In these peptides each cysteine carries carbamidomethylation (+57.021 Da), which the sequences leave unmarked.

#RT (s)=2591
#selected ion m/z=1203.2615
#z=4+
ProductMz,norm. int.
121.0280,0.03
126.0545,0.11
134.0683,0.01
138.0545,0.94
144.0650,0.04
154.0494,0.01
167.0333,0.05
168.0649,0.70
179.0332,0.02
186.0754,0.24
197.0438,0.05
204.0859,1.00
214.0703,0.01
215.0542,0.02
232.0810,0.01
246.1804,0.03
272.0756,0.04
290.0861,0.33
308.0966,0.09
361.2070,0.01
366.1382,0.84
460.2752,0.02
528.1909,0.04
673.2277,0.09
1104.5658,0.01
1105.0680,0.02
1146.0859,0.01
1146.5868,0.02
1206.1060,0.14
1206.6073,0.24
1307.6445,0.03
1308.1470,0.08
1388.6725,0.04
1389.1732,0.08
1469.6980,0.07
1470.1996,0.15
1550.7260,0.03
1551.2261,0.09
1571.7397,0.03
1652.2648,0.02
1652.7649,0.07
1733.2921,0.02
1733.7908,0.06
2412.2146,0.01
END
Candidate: unassigned

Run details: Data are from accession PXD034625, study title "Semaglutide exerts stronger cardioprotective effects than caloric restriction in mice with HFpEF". Sample: Mus musculus. Proteins from plasma digested with trypsin, peptides fractionated offline (Dionex Ultimate 3000), separated by Easy-nLC 1200 and measured on Orbitrap Exploris 480 or Q Exactive HF; DDA library runs, DIA for samples. Sample conditions: material: blood plasma. Protein cleavage by trypsin. MS/MS fragmentation: HCD.